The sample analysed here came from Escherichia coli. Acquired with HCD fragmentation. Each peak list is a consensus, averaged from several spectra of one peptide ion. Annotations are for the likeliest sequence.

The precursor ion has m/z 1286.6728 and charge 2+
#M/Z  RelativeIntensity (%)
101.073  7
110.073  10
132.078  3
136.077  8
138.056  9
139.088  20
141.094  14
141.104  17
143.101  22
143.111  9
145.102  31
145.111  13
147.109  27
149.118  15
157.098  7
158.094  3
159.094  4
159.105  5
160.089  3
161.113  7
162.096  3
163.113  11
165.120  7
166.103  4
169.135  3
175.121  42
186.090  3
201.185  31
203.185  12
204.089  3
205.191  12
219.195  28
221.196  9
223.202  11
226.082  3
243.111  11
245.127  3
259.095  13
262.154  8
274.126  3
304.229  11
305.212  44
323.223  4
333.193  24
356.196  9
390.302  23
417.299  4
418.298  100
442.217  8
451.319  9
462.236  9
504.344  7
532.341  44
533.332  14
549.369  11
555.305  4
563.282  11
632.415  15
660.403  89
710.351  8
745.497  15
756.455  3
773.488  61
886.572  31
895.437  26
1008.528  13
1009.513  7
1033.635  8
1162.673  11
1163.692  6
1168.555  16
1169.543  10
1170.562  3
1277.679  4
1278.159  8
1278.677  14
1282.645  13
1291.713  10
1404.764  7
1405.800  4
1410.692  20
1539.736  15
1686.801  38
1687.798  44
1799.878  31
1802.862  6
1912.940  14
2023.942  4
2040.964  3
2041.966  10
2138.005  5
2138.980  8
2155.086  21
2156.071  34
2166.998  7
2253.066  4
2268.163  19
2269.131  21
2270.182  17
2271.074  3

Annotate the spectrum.
175.121 (y1), 262.154 (y2), 333.193 (y3), 462.236 (y4), 563.282 (y5), 710.351 (y6), 895.437 (y8), 1008.528 (y9), 1168.555 (y10), 1410.692 (y12), 1539.736 (y13), 1686.801 (y14), 1799.878 (y15), 1912.940 (y16), 2040.964 (y17), 2155.086 (y18), 418.298 (b1), 532.341 (b2), 660.403 (b3), 773.488 (b4), 886.572 (b5), 1033.635 (b6), 1162.673 (b7), 1291.713 (b8), 158.094 (y1-NH3), 245.127 (y2-NH3), 2023.942 (y17-NH3), 2138.005 (y18-NH3), 756.455 (b4-NH3), 390.302 (a1), 504.344 (a2), 632.415 (a3), 745.497 (a4), 1277.679 (precursor-H2O^2), 1278.159 (precursor-NH3^2), 186.090 (internal GQ), 243.111 (internal NQ), 259.095 (internal EE), 274.126 (internal LC[Carbamidomethyl]), 356.196 (internal NQI), 101.073 (imm. Q), 305.212 (cleaved tag), 1163.692 (b7 isotope), 1169.543 (y10 isotope), 1170.562 (y10 2nd isotope), 1278.677 (precursor-NH3^2 isotope), 1687.798 (y14 isotope), 2138.980 (y18-NH3 isotope), 2156.071 (y18 isotope)

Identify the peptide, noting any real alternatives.
[iTRAQ8plex]-INQIIFEELC[Carbamidomethyl]LGQFTEASR
Posterior probability: 0.99
Other contenders: nothing close

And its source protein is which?
Broad specificity amino-acid racemase YgeA (ygeA, P03813), residues 157 to 175.